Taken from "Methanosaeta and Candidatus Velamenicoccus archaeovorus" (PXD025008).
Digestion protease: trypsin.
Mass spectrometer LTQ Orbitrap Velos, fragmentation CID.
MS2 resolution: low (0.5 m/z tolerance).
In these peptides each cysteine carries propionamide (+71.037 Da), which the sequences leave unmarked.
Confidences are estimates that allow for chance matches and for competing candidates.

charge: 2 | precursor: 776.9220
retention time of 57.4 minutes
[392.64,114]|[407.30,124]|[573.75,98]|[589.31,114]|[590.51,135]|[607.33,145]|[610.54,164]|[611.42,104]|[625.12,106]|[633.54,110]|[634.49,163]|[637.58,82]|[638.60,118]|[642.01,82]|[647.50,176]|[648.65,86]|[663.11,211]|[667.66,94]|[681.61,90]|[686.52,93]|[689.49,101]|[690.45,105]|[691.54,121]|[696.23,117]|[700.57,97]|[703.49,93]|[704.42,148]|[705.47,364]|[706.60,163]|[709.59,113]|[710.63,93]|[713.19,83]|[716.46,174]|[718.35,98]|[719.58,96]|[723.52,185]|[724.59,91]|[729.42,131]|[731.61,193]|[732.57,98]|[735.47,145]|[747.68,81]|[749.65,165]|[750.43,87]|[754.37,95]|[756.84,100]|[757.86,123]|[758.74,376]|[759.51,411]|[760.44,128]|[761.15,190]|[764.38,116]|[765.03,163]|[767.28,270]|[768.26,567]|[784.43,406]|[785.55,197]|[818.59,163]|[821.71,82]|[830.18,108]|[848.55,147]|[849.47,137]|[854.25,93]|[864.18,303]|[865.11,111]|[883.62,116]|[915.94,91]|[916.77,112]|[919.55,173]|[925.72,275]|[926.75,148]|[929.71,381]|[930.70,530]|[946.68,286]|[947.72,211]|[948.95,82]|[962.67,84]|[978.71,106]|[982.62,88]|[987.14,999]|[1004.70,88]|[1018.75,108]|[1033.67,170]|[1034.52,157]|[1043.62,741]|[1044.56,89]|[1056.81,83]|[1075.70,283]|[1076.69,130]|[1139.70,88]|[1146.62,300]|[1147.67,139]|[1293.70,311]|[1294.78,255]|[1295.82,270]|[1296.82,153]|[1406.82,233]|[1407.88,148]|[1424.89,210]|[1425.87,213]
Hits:
  KEGYEQIANIFIK | 99%
Mods: none
Matched intensity: 31%
Bond coverage: 10 of 12
Measured neutral mass: 1551.829 Da
Residues whose order the peaks leave open: G3-Y4, N9-I10
Assignments: y3 +FIK 407.30; y5 +NI 634.49; y6 +A 705.47; y7 +I 818.59; y8 +Q 946.68; y9 +E 1075.70; y11 +GY 1295.82; y12 +E 1424.89; b5 607.33; b6 +Q 735.47; b7 +I 848.55; b8 +A 919.55; b10 +NI 1146.62; b11 +F 1293.70; b12 +I 1406.82; b5-H2O 589.31; b6-NH3 718.35; parent-H2O(2+) 768.26; y6 isotope 706.60; y8 isotope 947.72; y9 isotope 1076.69; b10 isotope 1147.67; b11 isotope 1294.78; y11 isotope 1296.82; b12 isotope 1407.88; y12 isotope 1425.87